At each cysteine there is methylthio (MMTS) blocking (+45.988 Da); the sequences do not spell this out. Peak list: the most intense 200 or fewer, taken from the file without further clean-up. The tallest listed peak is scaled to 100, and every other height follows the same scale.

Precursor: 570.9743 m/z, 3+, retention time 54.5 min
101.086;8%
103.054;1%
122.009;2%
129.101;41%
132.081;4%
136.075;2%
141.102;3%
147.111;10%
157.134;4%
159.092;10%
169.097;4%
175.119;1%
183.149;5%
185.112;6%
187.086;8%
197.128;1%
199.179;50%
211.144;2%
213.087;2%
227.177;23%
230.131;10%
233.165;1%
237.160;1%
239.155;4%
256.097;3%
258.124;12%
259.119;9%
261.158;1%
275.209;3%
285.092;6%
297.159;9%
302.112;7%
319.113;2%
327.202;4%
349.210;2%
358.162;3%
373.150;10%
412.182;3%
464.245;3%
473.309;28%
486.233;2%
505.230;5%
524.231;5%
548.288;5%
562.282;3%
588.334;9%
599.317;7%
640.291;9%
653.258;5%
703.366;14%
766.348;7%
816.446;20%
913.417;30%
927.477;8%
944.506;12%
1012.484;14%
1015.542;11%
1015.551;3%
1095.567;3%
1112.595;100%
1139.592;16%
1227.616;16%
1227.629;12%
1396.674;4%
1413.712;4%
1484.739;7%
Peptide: LLAWDPAQLN[+0.9840]DPTKK
Reliability: 99%
PTMs: deamidation on N10
Elemental formula: C78H123N19O24
Theoretical neutral mass: 1709.8988 Da
Explained intensity: 70%
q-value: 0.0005
Fragment ions: y1+ +K (147.111) | y2+ +K (275.209) | y4+ +PT (473.309) | y4++ (237.160) | y5+ +D (588.334) | y6+ +N[+0.9840] (703.366) | y7+ +L (816.446) | y8+ +Q (944.506) | y9+ +A (1015.542) | y10+ +P (1112.595) | y11+ +D (1227.616) | y12+ +W (1413.712) | y13+ +A (1484.739) | b2+ +LL (227.177) | b5+ +AWD (599.317) | y1-H2O+ (129.101) | y8-NH3+ (927.477) | y8-NH3++ (464.245) | y10-NH3+ (1095.567) | y10-NH3++ (548.288) | y12-NH3+ (1396.674) | a2+ (199.179) | internal-PA-CO (141.102) | internal-PA (169.097) | internal-DP (213.087) | internal-AW (258.124) | internal-WD (302.112) | internal-PTK (327.202) | internal-AWD (373.150) | internal-DPAQ (412.182) | internal-LAWD (486.233) | internal-PAQLN[+0.9840]D (640.291) | immonium W (159.092)

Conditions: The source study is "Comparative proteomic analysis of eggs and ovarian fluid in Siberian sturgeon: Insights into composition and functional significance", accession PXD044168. The material is from Acipenser baerii. Protease for the digest: trypsin. These spectra were measured on Orbitrap Exploris 480.